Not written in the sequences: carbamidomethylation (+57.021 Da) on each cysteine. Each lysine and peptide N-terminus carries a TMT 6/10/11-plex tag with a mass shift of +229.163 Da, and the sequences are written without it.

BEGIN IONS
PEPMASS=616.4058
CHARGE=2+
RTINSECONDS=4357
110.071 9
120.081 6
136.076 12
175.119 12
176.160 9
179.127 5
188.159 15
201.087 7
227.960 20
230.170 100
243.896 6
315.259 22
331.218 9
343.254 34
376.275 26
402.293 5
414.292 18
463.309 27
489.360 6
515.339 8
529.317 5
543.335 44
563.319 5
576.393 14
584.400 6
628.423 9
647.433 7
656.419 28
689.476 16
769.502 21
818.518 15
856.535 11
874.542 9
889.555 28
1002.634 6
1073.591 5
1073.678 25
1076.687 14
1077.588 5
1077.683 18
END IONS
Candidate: LAEILSK
Assignment confidence: 60%
Next best: LAELISK - 40%
Precursor neutral mass: 1230.797 Da
Peak annotations for the first candidate: AE internal 201.09, cleaved tag 230.17, a1 315.26, b1 343.25, y1 376.28, b2 414.29, y2 463.31, a3 515.34, b3 543.34, y3 576.39, a4 628.42, b4 656.42, y4 689.48, b5 769.50, y5 818.52, b6 856.54, y6 889.56

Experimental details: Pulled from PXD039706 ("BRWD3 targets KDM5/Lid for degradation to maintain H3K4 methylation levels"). This sample is of Drosophila melanogaster origin. Cleavage enzyme: trypsin. Acquisition: HCD on Orbitrap Fusion.